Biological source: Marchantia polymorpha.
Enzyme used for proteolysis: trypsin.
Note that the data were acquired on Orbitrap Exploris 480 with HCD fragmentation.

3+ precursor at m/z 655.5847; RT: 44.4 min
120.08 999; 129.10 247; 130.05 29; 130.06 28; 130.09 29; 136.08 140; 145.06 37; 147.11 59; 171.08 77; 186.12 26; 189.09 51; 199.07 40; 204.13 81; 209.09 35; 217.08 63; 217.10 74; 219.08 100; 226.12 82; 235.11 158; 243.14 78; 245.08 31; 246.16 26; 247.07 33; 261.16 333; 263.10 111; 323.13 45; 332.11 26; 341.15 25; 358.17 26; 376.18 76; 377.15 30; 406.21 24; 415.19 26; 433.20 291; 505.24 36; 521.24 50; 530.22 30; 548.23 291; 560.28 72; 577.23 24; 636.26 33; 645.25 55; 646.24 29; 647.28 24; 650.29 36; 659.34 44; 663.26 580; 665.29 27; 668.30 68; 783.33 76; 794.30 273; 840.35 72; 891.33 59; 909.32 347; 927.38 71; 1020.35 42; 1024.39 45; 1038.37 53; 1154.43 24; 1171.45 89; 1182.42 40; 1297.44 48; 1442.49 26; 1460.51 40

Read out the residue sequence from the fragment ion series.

A precursor at m/z 655.5847 with charge 3+ means a neutral mass of 1963.732 Da.

Stepping through the y ions from the C-terminus, beginning from water plus a proton (19.018):
y1 147.11: +128.09 = K
y2 204.13: +57.02 = G
y3 261.16: +57.03 = G
y4 376.18: +115.02 = D
y5 433.20: +57.02 = G
y6 548.23: +115.03 = D
y7 663.26: +115.03 = D
y8 794.30: +131.04 = M
y9 909.32: +115.02 = D
y10 1038.37: +129.05 = E
y12 1182.42: +144.05 = perhaps G + S (order unknown)
y13 1297.44: +115.02 = D
y14 1460.51: +163.07 = Y
End of the y ladder to MH+: 504.23 = residues left unassigned

b ladder as read from the N-terminus, with a proton (1.007) as the base:
b2 263.10: +262.09 = perhaps C(+45.99) + L/I, or D + F, or M + M (order unknown)
b3 377.15: +114.05 = N
b4 505.24: +128.09 = K
b5 668.30: +163.06 = Y
b6 783.33: +115.03 = D
b7 840.35: +57.02 = G
b8 927.38: +87.03 = S
b10 1171.45: +244.07 = perhaps D + E, or M(+15.99) + P (order unknown)

Sequence with mass gaps: <262.09>NKYDGSEDMDDGDGGK.

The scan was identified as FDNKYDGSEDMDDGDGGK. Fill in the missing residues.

262.09: FD, 262.095 by calculation
The whole peptide comes to 1963.738 Da, against 1963.732 measured.

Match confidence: 0.99
Labelled peaks: 147.11 is y1, 204.13 is y2, 261.16 is y3, 376.18 is y4, 433.20 is y5, 548.23 is y6, 663.26 is y7, 794.30 is y8, 909.32 is y9, 1038.37 is y10, 1182.42 is y12, 1297.44 is y13, 1460.51 is y14, 263.10 is b2, 377.15 is b3, 505.24 is b4, 668.30 is b5, 783.33 is b6, 840.35 is b7, 927.38 is b8, 1171.45 is b10, 129.10 is y1-H2O, 130.09 is y1-NH3, 186.12 is y2-H2O, 243.14 is y3-H2O, 358.17 is y4-H2O, 415.19 is y5-H2O, 530.22 is y6-H2O, 645.25 is y7-H2O, 1020.35 is y10-H2O, 1442.49 is y14-H2O, 650.29 is b5-H2O, 1154.43 is b10-NH3, 577.23 is b10-H2O 2+, 235.11 is a2, 145.06 is GS internal, 189.09 is SE-CO internal, 199.07 is SE-H2O internal, 217.08 is SE internal, 219.08 is DM-CO internal, 245.08 is ED internal, 247.07 is DM internal, 332.11 is SED internal, 406.21 is NKY internal, 521.24 is DNKY internal, 120.08 is immonium F, 136.08 is immonium Y